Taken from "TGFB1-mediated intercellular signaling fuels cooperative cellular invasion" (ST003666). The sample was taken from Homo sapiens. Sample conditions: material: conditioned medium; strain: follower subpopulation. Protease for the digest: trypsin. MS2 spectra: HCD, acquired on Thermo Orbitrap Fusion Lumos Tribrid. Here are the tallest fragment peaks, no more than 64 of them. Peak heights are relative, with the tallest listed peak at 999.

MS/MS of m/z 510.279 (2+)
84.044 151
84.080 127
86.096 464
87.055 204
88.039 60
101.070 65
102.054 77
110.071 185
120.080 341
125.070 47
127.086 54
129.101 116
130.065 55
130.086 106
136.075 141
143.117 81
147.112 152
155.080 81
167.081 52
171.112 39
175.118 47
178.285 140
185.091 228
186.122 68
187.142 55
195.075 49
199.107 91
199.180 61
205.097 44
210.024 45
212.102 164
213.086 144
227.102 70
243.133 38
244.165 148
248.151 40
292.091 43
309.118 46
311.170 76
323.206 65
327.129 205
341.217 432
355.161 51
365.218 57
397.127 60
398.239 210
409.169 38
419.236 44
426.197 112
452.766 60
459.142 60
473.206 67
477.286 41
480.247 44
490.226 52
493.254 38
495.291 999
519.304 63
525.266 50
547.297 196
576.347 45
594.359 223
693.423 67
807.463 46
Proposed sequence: DPNVVPGPPK
Probability: 99%
Elemental formula: C46H74N12O14; Calculated mass: 1018.5447 Da; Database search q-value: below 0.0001; Protein: Coiled-coil domain-containing protein 80 (CCDC80, Q76M96); Protein positions: 477-486; Species: Homo sapiens; Residues whose order the peaks leave open: none
Identified fragments:
84.044 151 n/a
84.080 127 imm. K-NH3
86.096 464 n/a
87.055 204 imm. N
88.039 60 a1
101.070 65 n/a
102.054 77 n/a
110.071 185 n/a
120.080 341 n/a
125.070 47 n/a
127.086 54 int. PG-CO
129.101 116 y1-H2O
130.065 55 n/a
130.086 106 y1-NH3
136.075 141 n/a
143.117 81 n/a
147.112 152 y1
155.080 81 int. PG
167.081 52 n/a
171.112 39 n/a
175.118 47 n/a
178.285 140 n/a
185.091 228 a2
186.122 68 n/a
187.142 55 n/a
195.075 49 b2-H2O
199.107 91 n/a
199.180 61 n/a
205.097 44 n/a
210.024 45 n/a
212.102 164 int. PN
213.086 144 b2
227.102 70 n/a
243.133 38 n/a
244.165 148 y2
248.151 40 y5(2+)
292.091 43 n/a
309.118 46 b3-H2O
311.170 76 int. PNV
323.206 65 y3-H2O
327.129 205 b3
341.217 432 y3
355.161 51 n/a
365.218 57 n/a
397.127 60 n/a
398.239 210 y4
409.169 38 b4-NH3
419.236 44 n/a
426.197 112 b4
452.766 60 y9(2+)
459.142 60 n/a
473.206 67 n/a
477.286 41 n/a
480.247 44 n/a
490.226 52 n/a
493.254 38 n/a
495.291 999 y5
519.304 63 n/a
525.266 50 b5
547.297 196 n/a
576.347 45 n/a
594.359 223 y6
693.423 67 y7
807.463 46 y8